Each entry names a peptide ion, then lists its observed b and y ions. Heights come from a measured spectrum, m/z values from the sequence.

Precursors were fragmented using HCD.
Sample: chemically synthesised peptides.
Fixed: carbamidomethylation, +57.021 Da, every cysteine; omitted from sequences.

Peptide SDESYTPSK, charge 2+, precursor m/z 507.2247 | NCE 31
-----
331.198 ... 999 y_3+;
203.066 ... 622 b_2+;
682.341 ... 501 y_6+;
811.383 ... 432 y_7+;
432.245 ... 271 y_4+;
595.309 ... 168 y_5+;
332.109 ... 115 b_3+;
234.145 ... 109 y_2+;
147.113 ... 107 y_1+;
926.410 ... 71 y_8+;
419.141 ... 31 b_4+;
582.204 ... 6 b_5+;
298.158 ... 6 y_5++
-----

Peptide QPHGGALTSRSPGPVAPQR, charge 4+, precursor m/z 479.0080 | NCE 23
-----
623.818 ... 999 b_13++;
400.230 ... 940 y_3+;
471.267 ... 668 y_4+;
626.841 ... 624 y_12++;
576.318 ... 309 y_11++;
200.619 ... 307 y_3++;
570.336 ... 197 y_5+;
721.879 ... 195 b_15++;
334.198 ... 140 y_6++;
236.137 ... 117 y_4++;
548.258 ... 100 b_6+;
416.214 ... 64 b_13+++;
418.230 ... 60 y_12+++;
661.342 ... 57 b_7+;
757.397 ... 52 b_16++;
331.174 ... 51 b_7++;
563.304 ... 44 y_17+++;
683.383 ... 42 y_13++;
481.588 ... 39 b_15+++;
448.565 ... 37 b_14+++;
303.178 ... 27 y_2+;
381.698 ... 24 b_8++;
455.925 ... 24 y_13+++;
175.119 ... 22 y_1+;
274.632 ... 21 b_6++;
226.119 ... 17 b_2+;
667.389 ... 17 y_6+;
532.802 ... 17 y_10++;
505.267 ... 10 b_16+++;
595.655 ... 10 y_18+++;
420.199 ... 7 b_4+
-----

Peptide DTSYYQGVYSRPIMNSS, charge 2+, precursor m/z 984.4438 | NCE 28
-----
1054.499 ... 999 y_9+;
1210.589 ... 915 y_11+;
891.435 ... 464 y_8+;
1338.647 ... 337 y_12+;
648.302 ... 281 y_6+;
630.241 ... 202 b_5+;
1320.585 ... 188 b_11+;
467.177 ... 186 b_4+;
804.403 ... 183 y_7+;
1153.567 ... 161 y_10+;
304.114 ... 127 b_3+;
217.082 ... 115 b_2+;
815.321 ... 115 b_7+;
1501.710 ... 104 y_13+;
914.389 ... 97 b_8+;
438.165 ... 95 y_4+;
758.299 ... 72 b_6+;
307.125 ... 68 y_3+;
193.082 ... 49 y_2+;
751.359 ... 32 y_13++;
669.827 ... 24 y_12++
-----

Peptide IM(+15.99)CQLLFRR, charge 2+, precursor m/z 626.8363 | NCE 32
-----
175.119 ... 999 y_1+;
496.777 ... 537 y_7++;
704.457 ... 158 y_5+;
261.127 ... 153 b_2+;
992.546 ... 135 y_7+;
591.373 ... 104 y_4+;
1078.554 ... 100 b_8+;
416.761 ... 94 y_6++;
478.288 ... 81 y_3+;
662.300 ... 68 b_5+;
331.220 ... 63 y_2+;
421.157 ... 61 b_3+;
832.515 ... 59 y_6+;
549.216 ... 59 b_4+
-----

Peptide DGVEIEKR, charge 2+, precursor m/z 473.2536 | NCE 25
-----
674.383 ... 999 y_5+;
415.740 ... 684 y_7++;
545.341 ... 539 y_4+;
303.214 ... 435 y_2+;
387.229 ... 413 y_6++;
432.257 ... 280 y_3+;
401.167 ... 201 b_4+;
272.124 ... 198 b_3+;
337.695 ... 180 y_5++;
643.293 ... 158 b_6+;
175.119 ... 137 y_1+;
514.251 ... 90 b_5+;
773.452 ... 82 y_6+;
173.056 ... 69 b_2+;
830.473 ... 41 y_7+;
273.174 ... 9 y_4++
-----

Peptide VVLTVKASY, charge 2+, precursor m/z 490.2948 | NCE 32
-----
199.144 ... 999 b_2+;
781.445 ... 638 y_7+;
468.245 ... 596 y_4+;
668.361 ... 476 y_6+;
567.314 ... 386 y_5+;
182.081 ... 190 y_1+;
880.514 ... 65 y_8+;
312.228 ... 53 b_3+;
269.113 ... 51 y_2+;
413.276 ... 44 b_4+;
391.226 ... 23 y_7++;
340.150 ... 16 y_3+;
711.476 ... 15 b_7+;
334.684 ... 7 y_6++;
284.160 ... 4 y_5++;
512.344 ... 3 b_5+
-----

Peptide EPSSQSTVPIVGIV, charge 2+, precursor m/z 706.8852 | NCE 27
-----
1182.600 ... 999 b_12+;
816.373 ... 887 b_8+;
1026.510 ... 475 b_10+;
597.397 ... 347 y_6+;
231.170 ... 235 y_2+;
1125.579 ... 154 b_11+;
387.260 ... 138 y_4+;
288.192 ... 118 y_3+;
717.305 ... 96 b_7+;
118.086 ... 93 y_1+
-----

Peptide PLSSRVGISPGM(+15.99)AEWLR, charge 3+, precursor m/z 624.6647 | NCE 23
-----
831.425 ... 999 y_15++;
488.239 ... 690 y_8++;
603.325 ... 320 y_4+;
897.515 ... 284 b_9+;
887.967 ... 260 y_16++;
449.261 ... 209 b_9++;
531.755 ... 204 y_9++;
211.144 ... 150 b_2+;
975.472 ... 139 y_8+;
810.483 ... 110 b_8+;
674.362 ... 86 y_5+;
405.745 ... 67 b_8++;
878.419 ... 57 y_7+;
599.816 ... 57 b_12++;
787.909 ... 55 y_14++;
526.298 ... 47 b_11++;
635.335 ... 44 b_13++;
474.282 ... 39 y_3+;
1062.504 ... 38 y_9+;
699.856 ... 37 b_14++;
821.397 ... 31 y_6+;
411.202 ... 31 y_6++;
497.788 ... 23 b_10++;
697.399 ... 22 b_7+;
175.119 ... 21 y_1+;
349.203 ... 16 b_7++;
849.438 ... 13 b_16++;
1051.589 ... 12 b_11+;
588.298 ... 12 y_10++;
298.176 ... 12 b_3+;
744.393 ... 12 y_13++;
271.158 ... 10 b_5++;
792.896 ... 10 b_15++;
666.342 ... 10 y_12++;
541.309 ... 9 b_5+;
320.692 ... 9 b_6++;
288.203 ... 8 y_2+;
640.378 ... 8 b_6+;
616.808 ... 6 y_11++
-----

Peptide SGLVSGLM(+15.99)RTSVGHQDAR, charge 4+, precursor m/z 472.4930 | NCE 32
-----
246.156 ... 999 y_2+;
510.920 ... 617 y_14+++;
258.145 ... 475 b_3+;
765.876 ... 457 y_14++;
489.242 ... 378 y_4+;
175.119 ... 369 y_1+;
722.360 ... 261 y_13++;
145.061 ... 202 b_2+;
683.322 ... 201 y_6+;
543.942 ... 180 y_15+++;
313.654 ... 161 y_5++;
342.165 ... 156 y_6++;
361.183 ... 153 y_3+;
481.909 ... 141 y_13+++;
815.410 ... 99 y_15++;
626.300 ... 93 y_5+;
563.789 ... 88 y_10++;
637.307 ... 82 y_11++;
693.849 ... 66 y_12++;
181.095 ... 47 y_3++;
869.422 ... 43 y_8+;
391.699 ... 31 y_7++;
245.124 ... 23 y_4++
-----

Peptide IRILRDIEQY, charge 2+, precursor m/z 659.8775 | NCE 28
-----
384.248 ... 999 b_6++;
505.311 ... 670 b_8++;
182.081 ... 414 y_1+;
569.341 ... 407 b_9++;
1049.563 ... 231 y_8+;
767.489 ... 162 b_6+;
310.140 ... 155 y_2+;
270.192 ... 135 b_2+;
552.266 ... 103 y_4+;
603.336 ... 82 y_9++;
440.790 ... 62 b_7++;
326.734 ... 49 b_5++;
936.479 ... 48 y_7+;
496.361 ... 42 b_4+;
823.394 ... 33 y_6+;
652.462 ... 29 b_5+;
439.182 ... 28 y_3+;
383.277 ... 25 b_3+;
1009.615 ... 20 b_8+
-----

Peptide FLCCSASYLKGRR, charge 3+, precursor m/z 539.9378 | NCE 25
-----
679.327 ... 999 y_11++;
599.311 ... 200 y_10++;
735.869 ... 119 y_12++;
261.160 ... 94 b_2+;
519.296 ... 50 y_9++;
421.190 ... 31 b_3+;
475.780 ... 14 y_8++;
175.119 ... 9 y_1+;
440.262 ... 7 y_7++;
388.242 ... 4 y_3+;
722.347 ... 3 b_12++;
396.746 ... 3 y_6++
-----

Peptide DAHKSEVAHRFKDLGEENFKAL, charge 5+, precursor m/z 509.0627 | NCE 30
-----
607.639 ... 999 b_16+++;
331.234 ... 532 y_3+;
478.302 ... 462 y_4+;
132.102 ... 443 y_1+;
545.618 ... 433 b_14+++;
592.345 ... 413 y_5+;
203.139 ... 380 y_2+;
650.654 ... 380 b_17+++;
564.625 ... 346 b_15+++;
324.130 ... 306 b_3+;
688.668 ... 249 b_18+++;
507.923 ... 245 b_13+++;
488.236 ... 240 b_9++;
187.071 ... 224 b_2+;
452.225 ... 193 b_4+;
761.381 ... 133 b_13++;
721.388 ... 116 y_6+;
737.691 ... 108 b_19+++;
668.300 ... 104 b_6+;
566.286 ... 91 b_10++;
384.188 ... 74 b_7++;
334.654 ... 70 b_6++;
568.285 ... 65 y_10++;
817.924 ... 56 b_14++;
539.257 ... 52 b_5+;
239.655 ... 51 y_4++;
419.706 ... 51 b_8++;
697.360 ... 47 y_18+++;
703.868 ... 46 b_12++;
469.581 ... 39 b_12+++;
910.956 ... 38 b_16++;
639.821 ... 37 b_11++;
846.434 ... 37 b_15++;
838.405 ... 37 b_8+;
568.634 ... 33 y_14+++;
296.676 ... 31 y_5++;
454.230 ... 26 y_8++;
270.132 ... 20 b_5++;
226.616 ... 14 b_4++
-----